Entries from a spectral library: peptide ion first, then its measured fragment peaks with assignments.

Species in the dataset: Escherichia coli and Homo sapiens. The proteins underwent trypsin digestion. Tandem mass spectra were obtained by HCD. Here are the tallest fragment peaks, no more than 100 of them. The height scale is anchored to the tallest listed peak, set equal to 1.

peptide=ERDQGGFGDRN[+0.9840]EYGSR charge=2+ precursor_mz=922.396
<pre>
100.489 / 0.042
101.490 / 0.038
101.540 / 0.034
101.545 / 0.051
102.055 / 0.041 = a1
102.441 / 0.050
102.485 / 0.034
102.490 / 0.052
112.087 / 0.060 = immonium R-NH3
115.087 / 0.036
129.066 / 0.033
129.102 / 0.171
130.087 / 0.048
136.062 / 0.082
136.076 / 0.075 = immonium Y
138.055 / 0.035
147.113 / 0.072
152.057 / 0.063
158.093 / 0.085 = y1-NH3
175.119 / 0.272 = y1
185.093 / 0.081
204.088 / 0.038
216.098 / 0.041 = int DQ-CO
216.135 / 0.035
217.083 / 0.048
226.118 / 0.052
234.145 / 0.084
244.093 / 0.099 = int DQ
269.124 / 0.063 = b2-NH3
286.152 / 0.071 = b2
302.146 / 0.038 = y3-NH3
315.130 / 0.078
331.198 / 0.297
340.443 / 0.034
383.167 / 0.040 = b3-H2O
401.177 / 0.222 = b3
418.227 / 0.060
482.238 / 0.113 = y4
505.258 / 0.078
575.262 / 0.034
576.301 / 0.070
586.260 / 0.058 = b5
593.270 / 0.058 = y5-H2O
611.277 / 0.539 = y5
617.267 / 0.092 = b11 2+
617.779 / 0.036
628.794 / 0.033
663.142 / 0.039
708.299 / 0.132 = y6-H2O
709.278 / 0.049 = y6-NH3
722.316 / 0.075 = y13 2+
726.307 / 0.543 = y6
742.356 / 0.054
771.323 / 0.044 = y14-NH3 2+
799.386 / 0.094
800.407 / 0.060
826.339 / 0.053 = b15-H2O 2+
833.346 / 0.068
835.346 / 0.202 = b15 2+
843.870 / 0.044
844.357 / 0.240
848.861 / 0.070
849.373 / 0.047 = y15-NH3 2+
851.421 / 0.052
851.754 / 0.066
857.878 / 0.047 = y15 2+
864.385 / 0.117
865.379 / 0.118 = y7-NH3
866.755 / 0.042
874.389 / 0.039
874.884 / 0.061
882.409 / 0.098 = y7
883.375 / 0.109
891.878 / 0.062
892.384 / 0.216
893.402 / 0.045
895.394 / 0.160
895.883 / 0.182
901.391 / 0.078
903.911 / 0.042
904.392 / 0.714
912.909 / 0.154
913.399 / 1.000 = p-H2O 2+
944.391 / 0.050 = b9-H2O
962.397 / 0.386 = b9
1058.458 / 0.055
1076.470 / 0.153
1100.495 / 0.052 = b10-H2O
1118.502 / 0.194 = b10
1119.490 / 0.088
1198.492 / 0.040
1216.500 / 0.041 = b11-NH3
1233.517 / 0.076 = b11
1234.535 / 0.040
1266.597 / 0.054
1355.629 / 0.037
1425.644 / 0.062
1483.697 / 0.051
1511.675 / 0.077
1512.713 / 0.064
</pre>
Est. probability: 0.99

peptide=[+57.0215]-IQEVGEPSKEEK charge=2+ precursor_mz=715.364
<pre>
101.071 / 0.038 = immonium Q
102.055 / 0.023 = immonium E
110.072 / 0.024
112.051 / 0.012
115.088 / 0.011
129.067 / 0.011
129.102 / 0.158 = y1-H2O
130.087 / 0.034 = y1-NH3
136.062 / 0.065
136.076 / 0.021
141.103 / 0.032
143.118 / 1.000 = a1
147.113 / 0.046 = y1
152.057 / 0.035
157.097 / 0.014 = int VG
159.077 / 0.014 = int GE-CO
167.093 / 0.011
171.115 / 0.011 = b1
175.119 / 0.037
185.092 / 0.028 = int PS
186.123 / 0.011
187.072 / 0.033 = int GE
188.140 / 0.225 = int SK-CO
195.076 / 0.011
195.113 / 0.011
202.121 / 0.010
216.135 / 0.033 = int SK
225.123 / 0.034
226.155 / 0.029
240.098 / 0.014 = int QE-H2O
240.135 / 0.021
241.081 / 0.017
254.150 / 0.059
258.109 / 0.056 = int QE
258.145 / 0.046 = y2-H2O
270.106 / 0.012
271.176 / 0.046 = a2
276.156 / 0.035 = y2
286.137 / 0.011
299.172 / 0.240 = b2
301.153 / 0.013
313.188 / 0.125 = int PSK
349.982 / 0.011
357.180 / 0.015 = int QEV
359.196 / 0.012 = y6 2+
369.181 / 0.015
370.210 / 0.011
383.194 / 0.050 = int VGEP
387.187 / 0.038 = y3-H2O
397.171 / 0.012
405.199 / 0.025 = y3
411.187 / 0.021 = b3-NH3
424.221 / 0.023
428.215 / 0.264 = b3
442.230 / 0.038 = int EPSK
527.281 / 0.039 = b4
533.293 / 0.029 = y4
553.268 / 0.012
571.272 / 0.050 = int PSKEE
584.305 / 0.017 = b5
588.305 / 0.022
589.282 / 0.014
612.292 / 0.014
620.322 / 0.021 = y5
621.302 / 0.041 = y11-H2O 2+
621.799 / 0.052 = y11-NH3 2+
627.585 / 0.011
627.820 / 0.013
628.297 / 0.022
630.309 / 0.030 = y11 2+
667.313 / 0.012
673.450 / 0.012
692.844 / 0.013
694.019 / 0.012
697.841 / 0.021
699.365 / 0.041 = y6-H2O
706.848 / 0.016 = p-NH3 2+
717.262 / 0.021
717.379 / 0.276 = y6
838.386 / 0.019
846.420 / 0.023 = y7
856.399 / 0.026
882.415 / 0.012
885.419 / 0.023
903.443 / 0.200 = y8
967.437 / 0.013
985.462 / 0.013
1002.509 / 0.151 = y9
1113.543 / 0.064 = y10-H2O
1114.520 / 0.035 = y10-NH3
1131.551 / 0.209 = y10
1133.545 / 0.014
1241.599 / 0.023 = y11-H2O
1242.589 / 0.079 = y11-NH3
1259.592 / 0.033
</pre>
Est. probability: 0.85